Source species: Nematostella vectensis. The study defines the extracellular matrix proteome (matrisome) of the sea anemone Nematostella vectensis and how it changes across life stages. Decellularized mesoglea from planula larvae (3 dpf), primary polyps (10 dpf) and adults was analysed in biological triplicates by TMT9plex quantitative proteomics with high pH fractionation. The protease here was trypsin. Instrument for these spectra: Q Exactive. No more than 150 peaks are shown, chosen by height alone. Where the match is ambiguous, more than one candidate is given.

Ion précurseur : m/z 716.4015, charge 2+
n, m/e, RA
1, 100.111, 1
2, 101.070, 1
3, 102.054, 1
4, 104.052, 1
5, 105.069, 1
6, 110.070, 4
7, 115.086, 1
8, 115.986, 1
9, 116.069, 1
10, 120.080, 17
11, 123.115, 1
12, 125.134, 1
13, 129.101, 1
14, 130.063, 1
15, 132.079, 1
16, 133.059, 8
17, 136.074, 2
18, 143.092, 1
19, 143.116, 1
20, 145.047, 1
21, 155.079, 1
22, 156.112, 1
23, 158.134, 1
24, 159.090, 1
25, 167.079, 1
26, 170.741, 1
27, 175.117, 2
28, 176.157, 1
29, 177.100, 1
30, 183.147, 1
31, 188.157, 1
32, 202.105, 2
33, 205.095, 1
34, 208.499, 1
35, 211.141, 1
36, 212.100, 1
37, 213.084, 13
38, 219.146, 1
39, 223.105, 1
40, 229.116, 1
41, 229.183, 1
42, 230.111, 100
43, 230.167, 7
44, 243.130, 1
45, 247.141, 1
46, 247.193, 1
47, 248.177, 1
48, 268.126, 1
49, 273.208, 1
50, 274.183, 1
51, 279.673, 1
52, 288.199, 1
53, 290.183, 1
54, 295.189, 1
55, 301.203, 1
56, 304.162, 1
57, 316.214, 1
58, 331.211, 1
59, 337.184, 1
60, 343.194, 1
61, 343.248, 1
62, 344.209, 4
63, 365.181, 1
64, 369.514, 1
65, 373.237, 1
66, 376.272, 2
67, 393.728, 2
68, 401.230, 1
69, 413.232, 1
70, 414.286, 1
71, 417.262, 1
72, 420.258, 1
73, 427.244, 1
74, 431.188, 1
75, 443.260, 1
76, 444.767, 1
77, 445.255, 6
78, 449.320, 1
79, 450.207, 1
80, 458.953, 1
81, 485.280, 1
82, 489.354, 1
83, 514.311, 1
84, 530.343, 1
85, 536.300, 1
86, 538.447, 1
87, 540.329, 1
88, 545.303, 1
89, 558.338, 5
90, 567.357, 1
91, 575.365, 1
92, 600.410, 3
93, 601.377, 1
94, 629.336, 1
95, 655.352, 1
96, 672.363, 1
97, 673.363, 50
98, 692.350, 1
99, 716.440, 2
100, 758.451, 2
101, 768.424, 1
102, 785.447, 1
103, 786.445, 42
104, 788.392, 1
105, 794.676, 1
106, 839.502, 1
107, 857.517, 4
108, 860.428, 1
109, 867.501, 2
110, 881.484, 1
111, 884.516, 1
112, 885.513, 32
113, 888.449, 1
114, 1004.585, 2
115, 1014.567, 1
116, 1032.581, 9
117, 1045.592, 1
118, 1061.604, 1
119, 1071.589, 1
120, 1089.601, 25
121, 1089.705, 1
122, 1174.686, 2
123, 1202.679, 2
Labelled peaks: 120.080 -> imm. F, 133.059 -> y(1), 177.100 -> internal FG-CO, 183.147 -> internal IP-CO, 205.095 -> internal FG, 211.141 -> internal IP, 212.100 -> y(2)-H2O, 213.084 -> y(2)-NH3, 219.146 -> internal VF-CO, 229.116 -> internal LD, 230.111 -> y(2), 230.167 -> tag ion, 247.141 -> internal VF, 304.162 -> internal VFG, 316.214 -> a(1), 343.194 -> y(3), 344.209 -> b(1), 417.262 -> a(2), 427.244 -> b(2)-H2O, 445.255 -> b(2), 530.343 -> a(3), 540.329 -> b(3)-H2O, 558.338 -> b(3), 655.352 -> b(4)-H2O, 673.363 -> b(4), 758.451 -> a(5), 786.445 -> b(5), 857.517 -> a(6), 867.501 -> b(6)-H2O, 885.513 -> b(6), 1004.585 -> a(7), 1014.567 -> b(7)-H2O, 1032.581 -> b(7), 1061.604 -> a(8), 1071.589 -> b(8)-H2O, 1089.601 -> b(8), 1174.686 -> a(9), 1202.679 -> b(9)
Shortlist:
1. [+229.1629]-NTLDLVFGIPN (confidence 0.99)
Precursor mass error: -6.1 ppm
Bond coverage: 10 of 10
Protein match: Uncharacterized protein (NEMVEDRAFT_v1g207295, A7S5X4)
Position in protein: 274-284
Protein's organism: Nematostella vectensis
Stretches of unproven order: none